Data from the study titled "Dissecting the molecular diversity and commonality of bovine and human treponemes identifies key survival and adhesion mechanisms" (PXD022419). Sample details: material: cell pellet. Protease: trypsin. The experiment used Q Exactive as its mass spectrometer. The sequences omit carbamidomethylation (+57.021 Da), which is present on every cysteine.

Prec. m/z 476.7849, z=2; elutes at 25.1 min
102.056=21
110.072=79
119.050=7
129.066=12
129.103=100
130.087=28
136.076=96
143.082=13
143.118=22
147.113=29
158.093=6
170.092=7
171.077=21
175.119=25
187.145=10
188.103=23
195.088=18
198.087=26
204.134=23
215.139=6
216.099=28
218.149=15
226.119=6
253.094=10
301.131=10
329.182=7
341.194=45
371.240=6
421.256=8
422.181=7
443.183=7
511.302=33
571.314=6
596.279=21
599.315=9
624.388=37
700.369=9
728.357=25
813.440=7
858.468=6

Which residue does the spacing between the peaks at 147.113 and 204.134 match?
The peaks are 57.021 apart, matching glycine (G) with residue mass 57.021.

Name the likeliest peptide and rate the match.
NTIIGIHGK
P(correct): 0.99
Other contenders: n/a

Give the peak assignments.
147.113 is y1 +K; 204.134 is y2 +G; 341.194 is y3 +H; 511.302 is y5 +GI; 624.388 is y6 +I; 216.099 is b2 +NT; 329.182 is b3 +I; 129.103 is y1-H2O; 130.087 is y1-NH3; 198.087 is b2-H2O; 188.103 is a2; 187.145 is int. TI-CO; 195.088 is int. HG; 215.139 is int. TI; 421.256 is int. IGIH; 110.072 is Imm-H

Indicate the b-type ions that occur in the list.
b2 and b3.

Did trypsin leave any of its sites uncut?
None were missed.